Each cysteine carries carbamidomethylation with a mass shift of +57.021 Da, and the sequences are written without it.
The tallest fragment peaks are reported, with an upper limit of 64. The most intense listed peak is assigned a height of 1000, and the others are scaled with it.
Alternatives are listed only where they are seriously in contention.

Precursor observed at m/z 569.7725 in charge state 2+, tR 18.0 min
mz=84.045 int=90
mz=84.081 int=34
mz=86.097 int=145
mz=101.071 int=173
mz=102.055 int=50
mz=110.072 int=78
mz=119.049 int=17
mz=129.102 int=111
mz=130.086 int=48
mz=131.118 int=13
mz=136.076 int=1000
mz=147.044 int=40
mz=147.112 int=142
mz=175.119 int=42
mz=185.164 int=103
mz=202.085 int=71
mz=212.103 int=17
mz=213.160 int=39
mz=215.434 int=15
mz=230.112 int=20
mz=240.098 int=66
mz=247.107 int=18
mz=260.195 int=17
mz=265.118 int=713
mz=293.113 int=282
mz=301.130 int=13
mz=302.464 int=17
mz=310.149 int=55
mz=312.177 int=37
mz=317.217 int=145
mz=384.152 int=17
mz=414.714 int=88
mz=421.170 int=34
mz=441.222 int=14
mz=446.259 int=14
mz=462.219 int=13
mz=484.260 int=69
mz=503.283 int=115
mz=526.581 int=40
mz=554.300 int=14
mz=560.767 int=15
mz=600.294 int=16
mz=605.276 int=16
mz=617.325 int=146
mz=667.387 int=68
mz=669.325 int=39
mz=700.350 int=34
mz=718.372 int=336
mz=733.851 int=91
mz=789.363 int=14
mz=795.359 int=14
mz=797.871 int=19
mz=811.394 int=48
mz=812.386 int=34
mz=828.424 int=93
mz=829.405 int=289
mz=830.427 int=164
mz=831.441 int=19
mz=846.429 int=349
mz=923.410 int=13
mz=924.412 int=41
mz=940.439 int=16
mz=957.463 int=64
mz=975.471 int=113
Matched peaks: y1 (147.112); y2 (260.195); y3 (317.217); y4 (446.259); y5 (503.283); y6 (617.325); y7 (718.372); y8 (846.429); y9 (975.471); b2 (293.113); b3 (421.170); y1-18 (129.102); y1-17 (130.086); y6-17 (600.294); y8-18 (828.424); y8-17 (829.405); y8-18(2+) (414.714); y9-18 (957.463); a2 (265.118); prec-18(2+) (560.767); int QT-18 (212.103); int QT (230.112); E-18 immonium (84.045); K-17 immonium (84.081); L/I immonium (86.097); Q immonium (101.071); E immonium (102.055); Y immonium (136.076)
Best match: YEQTNGEGLK
Reliability: 99%
Precursor error: +0.2 ppm
Share of listed intensity explained: 77%
Order taken from the database: none

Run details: The analysed material came from Nasonia vitripennis. enzyme=trypsin. Which instrument? Q Exactive HF.